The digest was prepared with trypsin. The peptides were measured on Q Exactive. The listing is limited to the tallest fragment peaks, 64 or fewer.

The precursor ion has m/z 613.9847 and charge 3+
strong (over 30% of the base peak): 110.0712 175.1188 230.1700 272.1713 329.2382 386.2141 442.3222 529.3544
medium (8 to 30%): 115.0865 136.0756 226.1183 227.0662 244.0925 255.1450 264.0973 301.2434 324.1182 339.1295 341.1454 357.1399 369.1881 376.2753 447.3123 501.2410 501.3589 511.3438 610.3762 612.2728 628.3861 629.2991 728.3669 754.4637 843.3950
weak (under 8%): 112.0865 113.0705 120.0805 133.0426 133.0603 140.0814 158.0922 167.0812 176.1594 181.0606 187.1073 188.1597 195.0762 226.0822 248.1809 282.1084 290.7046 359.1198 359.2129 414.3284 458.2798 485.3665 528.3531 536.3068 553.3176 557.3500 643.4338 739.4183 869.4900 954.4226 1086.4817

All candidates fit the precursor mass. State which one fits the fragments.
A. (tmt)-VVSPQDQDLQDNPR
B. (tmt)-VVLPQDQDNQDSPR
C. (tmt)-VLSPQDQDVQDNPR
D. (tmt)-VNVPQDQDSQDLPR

C

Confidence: secure
Fragment ions:
175.12: y1
272.17: y2
386.21: y3
501.24: y4
629.30: y5
728.37: y6
843.40: y7
1086.48: y9
329.24: b1
442.32: b2
529.35: b3
754.46: b5
869.49: b6
158.09: y1-17
255.15: y2-17
369.19: y3-17
612.27: y5-17
954.42: y8-17
511.34: b3-18
301.24: a1
414.33: a2
501.36: a3
226.12: PQ internal
244.09: QD internal
341.15: PQD internal
359.12: DQD internal
112.09: imm. R-17
230.17: whole tag